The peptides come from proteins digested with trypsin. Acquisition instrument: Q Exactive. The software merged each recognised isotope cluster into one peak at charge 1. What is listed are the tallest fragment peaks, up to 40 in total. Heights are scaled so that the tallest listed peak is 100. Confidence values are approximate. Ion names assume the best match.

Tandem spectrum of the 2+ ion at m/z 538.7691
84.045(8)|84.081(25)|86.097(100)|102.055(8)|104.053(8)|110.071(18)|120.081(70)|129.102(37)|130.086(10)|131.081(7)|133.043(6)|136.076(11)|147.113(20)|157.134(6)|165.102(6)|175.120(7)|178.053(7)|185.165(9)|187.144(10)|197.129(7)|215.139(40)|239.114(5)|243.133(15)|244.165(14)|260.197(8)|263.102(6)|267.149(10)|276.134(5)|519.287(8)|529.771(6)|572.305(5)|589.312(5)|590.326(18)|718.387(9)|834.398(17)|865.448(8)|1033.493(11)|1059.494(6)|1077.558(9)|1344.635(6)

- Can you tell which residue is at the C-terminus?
  Lysine, written K.

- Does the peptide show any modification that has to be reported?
  Negative.

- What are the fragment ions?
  {"y1": 147.113, "y2": 260.197, "y5": 589.312, "y7": 834.398, "b2": 243.133, "y1-H2O": 129.102, "y1-NH3": 130.086, "a2": 215.139, "precursor-H2O 2+": 529.771, "immonium E-H2O": 84.045, "immonium K-NH3": 84.081, "immonium L/I": 86.097, "immonium E": 102.055, "immonium M": 104.053}

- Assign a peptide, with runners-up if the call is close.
  - LENMEAEIK - almost certain

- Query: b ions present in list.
  b2.

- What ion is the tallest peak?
  The signal at m/z 86.097 is annotated immonium L/I: the immonium ion of leucine or isoleucine.

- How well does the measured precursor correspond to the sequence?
  Error in ppm: +1.6 (calculated m/z 538.7683).

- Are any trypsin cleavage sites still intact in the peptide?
  No site was missed.